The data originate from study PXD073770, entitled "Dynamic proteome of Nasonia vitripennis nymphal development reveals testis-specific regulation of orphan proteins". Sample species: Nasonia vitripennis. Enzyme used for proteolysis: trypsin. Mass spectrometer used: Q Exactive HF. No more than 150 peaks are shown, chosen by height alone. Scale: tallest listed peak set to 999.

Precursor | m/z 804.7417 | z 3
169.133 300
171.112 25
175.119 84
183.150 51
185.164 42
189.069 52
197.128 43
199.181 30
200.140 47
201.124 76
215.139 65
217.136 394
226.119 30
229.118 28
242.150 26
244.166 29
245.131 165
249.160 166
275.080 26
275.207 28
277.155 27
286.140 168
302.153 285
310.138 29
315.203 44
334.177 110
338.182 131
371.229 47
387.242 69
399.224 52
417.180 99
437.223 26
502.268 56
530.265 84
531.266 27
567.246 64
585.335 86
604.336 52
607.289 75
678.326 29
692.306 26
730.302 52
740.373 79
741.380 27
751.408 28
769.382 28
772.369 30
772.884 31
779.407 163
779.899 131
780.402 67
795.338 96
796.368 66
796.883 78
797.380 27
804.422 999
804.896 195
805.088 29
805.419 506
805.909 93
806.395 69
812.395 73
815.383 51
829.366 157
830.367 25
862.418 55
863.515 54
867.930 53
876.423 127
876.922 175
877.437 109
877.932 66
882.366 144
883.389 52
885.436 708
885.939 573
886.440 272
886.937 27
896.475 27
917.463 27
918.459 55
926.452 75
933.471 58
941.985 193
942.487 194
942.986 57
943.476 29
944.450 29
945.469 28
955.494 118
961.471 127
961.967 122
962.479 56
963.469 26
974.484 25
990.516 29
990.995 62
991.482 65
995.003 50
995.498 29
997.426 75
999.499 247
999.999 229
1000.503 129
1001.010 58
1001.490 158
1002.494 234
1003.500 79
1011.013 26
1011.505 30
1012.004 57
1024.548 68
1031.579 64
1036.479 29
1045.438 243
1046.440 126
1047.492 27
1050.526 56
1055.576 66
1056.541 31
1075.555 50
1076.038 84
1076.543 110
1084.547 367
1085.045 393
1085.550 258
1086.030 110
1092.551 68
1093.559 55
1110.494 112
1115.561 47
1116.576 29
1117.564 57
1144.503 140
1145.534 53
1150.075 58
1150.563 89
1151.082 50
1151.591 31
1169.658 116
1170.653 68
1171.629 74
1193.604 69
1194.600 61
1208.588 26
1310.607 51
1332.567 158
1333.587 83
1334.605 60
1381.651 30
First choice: IMGLDLPDGGHLTHGFFTNNKK (99%)
Calculated mass: 2411.2056 Da; Precursor mass error: -1.0 ppm; Intensity explained: 42%; Bonds covered: 13 of 21; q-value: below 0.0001
Peaks accounted for: a2+ 217.136, b2+ 245.131, y2+ 275.207, int GLD 286.140, b3+ 302.153, int GLDL 399.224, int MGLD 417.180, a5+ 502.268, b5+ 530.265, b5+ M+1 531.266, y5+ 604.336, y6+ 751.408, y14++ 779.407, y16-H2O++ 876.423, y16-NH3++ 876.922, y16++ 885.436, y16++ M+1 885.939, y16++ M+2 886.440, y16++ M+3 886.937, y17-NH3++ 933.471, y17++ 941.985, y17++ M+1 942.487, y17++ M+2 942.986, y8+ 955.494, y18-NH3++ 990.995, y18++ 999.499, y18++ M+1 999.999, y18++ M+2 1000.503, y18++ M+3 1001.010, y20-H2O++ 1075.555, y20-NH3++ 1076.038, y20-NH3++ M+1 1076.543, y20++ 1084.547, y20++ M+1 1085.045, y20++ M+2 1085.550, y9+ 1092.551, y9+ M+1 1093.559, y21++ 1150.075, y10+ 1193.604, y10+ M+1 1194.600